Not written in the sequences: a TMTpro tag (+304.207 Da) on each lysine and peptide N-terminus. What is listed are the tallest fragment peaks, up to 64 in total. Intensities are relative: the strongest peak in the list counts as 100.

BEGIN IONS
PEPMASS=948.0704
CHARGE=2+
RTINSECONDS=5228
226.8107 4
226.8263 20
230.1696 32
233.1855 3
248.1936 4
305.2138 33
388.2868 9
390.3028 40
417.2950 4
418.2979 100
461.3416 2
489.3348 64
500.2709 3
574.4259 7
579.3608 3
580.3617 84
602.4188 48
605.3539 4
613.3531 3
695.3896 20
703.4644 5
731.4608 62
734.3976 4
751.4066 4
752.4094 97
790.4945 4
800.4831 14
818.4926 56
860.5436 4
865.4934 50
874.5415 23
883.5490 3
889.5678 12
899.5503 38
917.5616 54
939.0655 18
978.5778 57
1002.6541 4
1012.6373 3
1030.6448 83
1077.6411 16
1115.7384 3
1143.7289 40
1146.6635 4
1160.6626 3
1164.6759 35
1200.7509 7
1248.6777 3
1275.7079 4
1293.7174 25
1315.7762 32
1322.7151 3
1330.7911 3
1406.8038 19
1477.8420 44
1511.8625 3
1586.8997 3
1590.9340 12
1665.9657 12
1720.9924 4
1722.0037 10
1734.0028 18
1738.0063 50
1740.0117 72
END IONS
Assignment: IALESVLLGDKE
How sure: confident, 99%
PTMs: only the fixed ones
Chemical formula: C73[13C]14H149N15[15N]4O26
Bond coverage: 11 of 11
Precursor neutral mass: 1894.126 Da
Order taken from the database: none
Matched peaks: 305.2138: intact tag, 390.3028: a1, 418.2979: b1, 461.3416: a2, 489.3348: b2, 574.4259: a3, 580.3617: y2, 602.4188: b3, 605.3539: int(GDK), 695.3896: y3, 703.4644: a4, 731.4608: b4, 734.3976: y4-H2O, 752.4094: y4, 790.4945: a5, 800.4831: b5-H2O, 818.4926: b5, 865.4934: y5, 874.5415: b11²⁺, 889.5678: a6, 899.5503: b6-H2O, 917.5616: b6, 939.0655: p-H2O²⁺, 978.5778: y6, 1002.6541: a7, 1012.6373: b7-H2O, 1030.6448: b7, 1077.6411: y7, 1115.7384: a8, 1143.7289: b8, 1146.6635: y8-H2O, 1164.6759: y8, 1200.7509: b9, 1275.7079: y9-H2O, 1293.7174: y9, 1315.7762: b10, 1406.8038: y10, 1477.8420: y11

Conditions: The protease used was trypsin. For these measurements the instrument was Orbitrap Fusion Lumos.